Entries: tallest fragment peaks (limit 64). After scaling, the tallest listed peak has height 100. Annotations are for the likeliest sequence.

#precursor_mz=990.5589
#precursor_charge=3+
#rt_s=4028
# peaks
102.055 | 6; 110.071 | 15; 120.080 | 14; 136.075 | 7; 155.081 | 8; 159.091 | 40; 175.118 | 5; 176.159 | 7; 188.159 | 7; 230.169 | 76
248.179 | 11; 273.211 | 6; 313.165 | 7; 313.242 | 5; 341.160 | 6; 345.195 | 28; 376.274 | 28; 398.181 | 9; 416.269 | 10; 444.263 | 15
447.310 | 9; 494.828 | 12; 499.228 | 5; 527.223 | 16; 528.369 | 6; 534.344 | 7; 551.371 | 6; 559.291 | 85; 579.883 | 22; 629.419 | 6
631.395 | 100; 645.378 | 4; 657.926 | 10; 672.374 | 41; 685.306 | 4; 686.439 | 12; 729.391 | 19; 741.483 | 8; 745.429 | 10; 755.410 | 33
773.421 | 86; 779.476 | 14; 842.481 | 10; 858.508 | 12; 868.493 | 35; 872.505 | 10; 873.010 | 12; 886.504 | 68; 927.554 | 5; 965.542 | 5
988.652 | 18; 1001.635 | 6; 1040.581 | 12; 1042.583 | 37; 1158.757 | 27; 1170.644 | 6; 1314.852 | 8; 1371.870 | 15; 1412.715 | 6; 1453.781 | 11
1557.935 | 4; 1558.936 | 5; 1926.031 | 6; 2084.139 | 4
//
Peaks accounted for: 376.274 -> y1+ +K[+229.1629], 447.310 -> y2+ +A, 534.344 -> y3+ +S, 631.395 -> y4+ +P, 988.652 -> y5+ +K[+229.1629], 494.828 -> y5++, 551.371 -> y6++ +L, 1158.757 -> y7+ +G, 579.883 -> y7++, 629.419 -> y8++ +V, 1314.852 -> y9+ +G, 657.926 -> y9++, 1371.870 -> y10+ +G, 686.439 -> y10++, 1557.935 -> y11+ +W, 779.476 -> y11++, 872.505 -> y13++ +GE, 965.542 -> y14++ +W, 1042.583 -> y16++ +PG, 345.195 -> b1+ +[+229.1629]-D, 444.263 -> b2+ +V, 559.291 -> b3+ +D, 672.374 -> b4+ +L, 773.421 -> b5+ +T, 886.504 -> b6+ +L, 1040.581 -> b8+ +PG, 1412.715 -> b11+ +WGE, 755.410 -> b5-H2O+, 868.493 -> b6-H2O+, 416.269 -> a2+, 745.429 -> a5+, 858.508 -> a6+, 155.081 -> int. PG, 341.160 -> int. PGW, 398.181 -> int. PGWG, 527.223 -> int. PGWGE, 528.369 -> int. GLK[+229.1629], 102.055 -> E immonium, 159.091 -> W immonium, 230.169 -> cleaved tag, 873.010 -> y13++ isotope, 1558.936 -> y11+ isotope
ID: [+229.1629]-DVDLTLPGWGEWGGVGLK[+229.1629]PSAK[+229.1629]
Probability: 0.99
Theoretical neutral mass: 2968.6631 Da
Intensity explained: 85%
Cleavages seen: 19 of 21
Observed mass: 2968.655 Da
Order not fixed by the main ion series: P7-G8, G10-E11

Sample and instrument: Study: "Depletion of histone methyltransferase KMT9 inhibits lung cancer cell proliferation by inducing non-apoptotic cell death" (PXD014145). Sampled organism(s): Homo sapiens. Recorded for this sample: strain: A549; material: cells; time: 3 days after transfection; medium: DMEM with 10% fetal calf serum; mixed conditions: siControl and siKMT9alpha knock-down, 4 replicates each. Digestion: trypsin. Fragmentation: HCD; instrument: Q Exactive.